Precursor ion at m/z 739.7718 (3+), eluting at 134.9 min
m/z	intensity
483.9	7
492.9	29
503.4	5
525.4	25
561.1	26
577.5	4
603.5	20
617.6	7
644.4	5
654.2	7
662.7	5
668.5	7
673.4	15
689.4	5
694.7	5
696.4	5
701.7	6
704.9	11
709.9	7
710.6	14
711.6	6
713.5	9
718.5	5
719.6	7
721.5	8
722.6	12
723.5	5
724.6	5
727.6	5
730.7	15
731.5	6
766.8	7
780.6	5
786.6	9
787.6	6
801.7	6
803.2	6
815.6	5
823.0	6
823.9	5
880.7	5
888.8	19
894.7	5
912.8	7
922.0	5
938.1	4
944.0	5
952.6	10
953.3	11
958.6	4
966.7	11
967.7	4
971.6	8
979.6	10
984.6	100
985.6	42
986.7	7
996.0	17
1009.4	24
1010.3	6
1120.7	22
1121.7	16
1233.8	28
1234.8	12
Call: SLLQMLLLHAIPTPVISDKK 0.99
Modifications: none; Monoisotopic mass: 2216.2966 Da; Matched intensity: 58%; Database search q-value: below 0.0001; From protein: Uncharacterized protein (NWMN_0622, A0A0H3K7E8); Position in protein: 101-120; Measured neutral mass: 2216.294 Da; Order taken from the database: S1-L2, L6-H9, P12-T13, V15-K20
Assigned peaks: 689.4 -> y6 | 786.6 -> y7 | 984.6 -> y9 | 492.9 -> y9(2+) | 823.0 -> y15(2+) | 888.8 -> y16(2+) | 952.6 -> y17(2+) | 1009.4 -> y18(2+) | 673.4 -> y18(3+) | 525.4 -> b9(2+) | 1120.7 -> b10 | 561.1 -> b10(2+) | 1233.8 -> b11 | 617.6 -> b11(2+) | 966.7 -> y9-H2O | 668.5 -> b6-H2O | 894.7 -> b8-H2O | 787.6 -> y7 M+1 | 985.6 -> y9 M+1 | 1121.7 -> b10 M+1 | 1234.8 -> b11 M+1

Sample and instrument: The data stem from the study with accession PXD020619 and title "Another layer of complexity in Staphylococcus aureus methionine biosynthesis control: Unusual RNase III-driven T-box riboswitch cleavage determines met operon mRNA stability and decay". Species: Staphylococcus aureus subsp. aureus str. Newman. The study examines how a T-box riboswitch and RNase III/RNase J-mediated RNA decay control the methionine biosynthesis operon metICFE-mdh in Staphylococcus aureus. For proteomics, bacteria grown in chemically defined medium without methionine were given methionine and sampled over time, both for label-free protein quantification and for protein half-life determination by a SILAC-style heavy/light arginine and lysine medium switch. Conditions of this sample: strain: Newman; material: cells; medium: chemically defined medium without methionine; treatment: methionine addition after methionine deprivation; dose: 10 mM methionine; time: 240 min after methionine addition; method: Orbitrap Elite, label-free. Proteolytic enzyme: trypsin. The experiment used CID for fragmentation. Fragment masses are of low resolution, good to about 0.5 m/z.